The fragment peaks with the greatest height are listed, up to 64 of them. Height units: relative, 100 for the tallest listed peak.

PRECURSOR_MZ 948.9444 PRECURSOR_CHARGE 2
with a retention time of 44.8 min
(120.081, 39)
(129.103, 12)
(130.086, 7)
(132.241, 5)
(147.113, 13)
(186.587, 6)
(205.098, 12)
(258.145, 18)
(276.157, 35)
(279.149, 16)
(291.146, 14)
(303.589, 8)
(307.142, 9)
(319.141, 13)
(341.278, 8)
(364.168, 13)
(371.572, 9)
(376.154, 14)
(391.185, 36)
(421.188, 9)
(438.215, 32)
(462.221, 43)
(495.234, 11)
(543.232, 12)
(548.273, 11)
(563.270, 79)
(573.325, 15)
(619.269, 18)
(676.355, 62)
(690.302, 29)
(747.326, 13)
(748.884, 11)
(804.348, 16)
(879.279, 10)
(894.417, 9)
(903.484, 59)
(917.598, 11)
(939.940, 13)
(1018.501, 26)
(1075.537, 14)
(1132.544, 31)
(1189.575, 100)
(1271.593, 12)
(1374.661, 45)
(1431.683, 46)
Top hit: GFGGFGGGAGGGDGGILTAN[Deamidated]EK
Est. probability: 0.99
Modified residues: deamidation on N20
Monoisotopic mass: 1895.8650 Da
Precursor mass error: +4.9 ppm
Organism: Homo sapiens
Neutral mass: 1895.874 Da
Order taken from the database: G1-F2, G7-A9, G14-I16
Identified fragments:
1189.575	y13
563.270	y5
676.355	y6
903.484	y9
1431.683	y17
1374.661	y16
462.221	y4
120.081	imm. F
391.185	y3
276.157	y2
1132.544	y12
690.302	b9-H2O
1018.501	y10
619.269	b8-H2O
258.145	y2-H2O
804.348	b11-H2O
1075.537	y11
291.146	a4
939.940	parent-H2O 2+
147.113	y1
747.326	b10-H2O
319.141	b4
205.098	b2
129.103	y1-H2O
130.086	y1-NH3

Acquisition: The material is from Homo sapiens. Fragmentation mode: HCD.